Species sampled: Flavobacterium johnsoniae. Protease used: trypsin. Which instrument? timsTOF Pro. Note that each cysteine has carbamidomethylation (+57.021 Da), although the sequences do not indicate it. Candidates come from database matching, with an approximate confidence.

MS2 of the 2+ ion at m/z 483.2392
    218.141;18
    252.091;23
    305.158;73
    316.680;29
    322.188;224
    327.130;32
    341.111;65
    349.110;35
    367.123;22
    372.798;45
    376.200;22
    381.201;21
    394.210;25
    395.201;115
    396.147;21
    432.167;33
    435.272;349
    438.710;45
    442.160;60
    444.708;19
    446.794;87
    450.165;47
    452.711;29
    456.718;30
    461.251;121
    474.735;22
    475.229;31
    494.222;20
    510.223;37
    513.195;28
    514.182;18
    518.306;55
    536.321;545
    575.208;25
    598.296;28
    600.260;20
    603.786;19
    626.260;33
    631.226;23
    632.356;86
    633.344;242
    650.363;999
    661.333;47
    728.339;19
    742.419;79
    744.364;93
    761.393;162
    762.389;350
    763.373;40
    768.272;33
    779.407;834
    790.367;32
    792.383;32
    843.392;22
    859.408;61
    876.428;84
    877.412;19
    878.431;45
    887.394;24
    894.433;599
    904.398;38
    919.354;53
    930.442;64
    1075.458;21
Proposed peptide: ADENTIFR
Reliability: near certain
Alternative assignments: -
Modifications: none | Monoisotopic mass: 964.4614 Da | Error: +2.5 ppm | Matched intensity: 63% | Backbone bonds with an ion: 6 of 7 | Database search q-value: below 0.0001 | Source protein: Outer membrane receptor for ferrienterochelin and colicins (SAMN05444388_108106, A0A1M5RDD6) | Organism: Flavobacterium johnsoniae | Order not shown by the fragments: F7-R8
Fragment assignments: y_2-NH3 = 305.16; y_5-H2O++ = 316.68; y_2 = 322.19; y_6-H2O++ = 381.20; y_3 = 435.27; y_7-H2O++ = 438.71; b_5-H2O = 513.20; b_5-NH3 = 514.18; y_4-H2O = 518.31; y_4 = 536.32; y_5-H2O = 632.36; y_5 = 650.36; y_6-H2O = 761.39; y_6 = 779.41; y_7-H2O = 876.43; y_7-NH3 = 877.41; y_7 = 894.43